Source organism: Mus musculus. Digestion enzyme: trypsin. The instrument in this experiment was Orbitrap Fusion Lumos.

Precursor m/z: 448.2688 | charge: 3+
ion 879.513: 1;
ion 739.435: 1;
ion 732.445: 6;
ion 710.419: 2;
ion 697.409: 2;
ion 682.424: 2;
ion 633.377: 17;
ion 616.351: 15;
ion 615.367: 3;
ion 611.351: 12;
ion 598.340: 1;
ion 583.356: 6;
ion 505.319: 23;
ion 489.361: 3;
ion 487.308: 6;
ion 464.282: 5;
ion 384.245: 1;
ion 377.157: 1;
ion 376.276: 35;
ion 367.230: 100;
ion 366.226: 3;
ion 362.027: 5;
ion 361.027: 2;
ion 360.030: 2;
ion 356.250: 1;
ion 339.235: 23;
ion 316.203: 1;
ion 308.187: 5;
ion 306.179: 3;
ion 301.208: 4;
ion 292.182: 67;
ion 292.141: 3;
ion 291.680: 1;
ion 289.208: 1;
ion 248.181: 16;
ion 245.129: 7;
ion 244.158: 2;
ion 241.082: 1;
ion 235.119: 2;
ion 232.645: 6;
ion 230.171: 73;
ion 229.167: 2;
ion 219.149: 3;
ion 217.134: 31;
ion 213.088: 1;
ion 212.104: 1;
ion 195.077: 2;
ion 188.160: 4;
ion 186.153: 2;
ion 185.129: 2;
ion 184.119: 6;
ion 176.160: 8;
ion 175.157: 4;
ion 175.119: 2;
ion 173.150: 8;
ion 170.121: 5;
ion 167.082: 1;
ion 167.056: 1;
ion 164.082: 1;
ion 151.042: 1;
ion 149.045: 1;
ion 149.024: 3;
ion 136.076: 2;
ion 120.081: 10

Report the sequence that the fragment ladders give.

Neutral mass 1341.785 Da (precursor m/z 448.2688, 3+).

The y series is read from the C-terminus and starts from water plus a proton (19.018):
y1 376.276: +357.258 = K(+229.16)
y2 505.319: +129.043 = E
y3 633.377: +128.058 = Q
y4 732.445: +99.068 = V
y5 879.513: +147.068 = F
Last y ion to MH+: 463.28 = possibly A + Y, or F + S, or H + P, after taking off the terminal +229.16

Here is the b series, read from the N-terminus and starting from a proton (1.007):
b1 367.230: +366.223 = H with the terminal +229.16
b2 464.282: +97.052 = P
b3 611.351: +147.069 = F
b4 710.419: +99.068 = V
The whole peptide (MH+ - H2O) lies 614.36 above the last b ion, matching a stretch that the mass alone does not identify

The matched sequence, (tmt)-HPFVQEK(tmt), has a theoretical mass of 1341.781 Da.

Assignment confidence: 99%
What each peak is: 120.081 (immonium F); 184.119 (b1++); 217.134 (internal-PF-CO); 230.171 (whole tag); 232.645 (b2++); 244.158 (y2-H2O++); 245.129 (internal-PF); 306.179 (b3++); 308.187 (y3-H2O++); 339.235 (a1); 367.230 (b1); 376.276 (y1); 464.282 (b2); 487.308 (y2-H2O); 505.319 (y2); 583.356 (a3); 611.351 (b3); 615.367 (y3-H2O); 616.351 (y3-NH3); 633.377 (y3); 682.424 (a4); 710.419 (b4); 732.445 (y4); 879.513 (y5)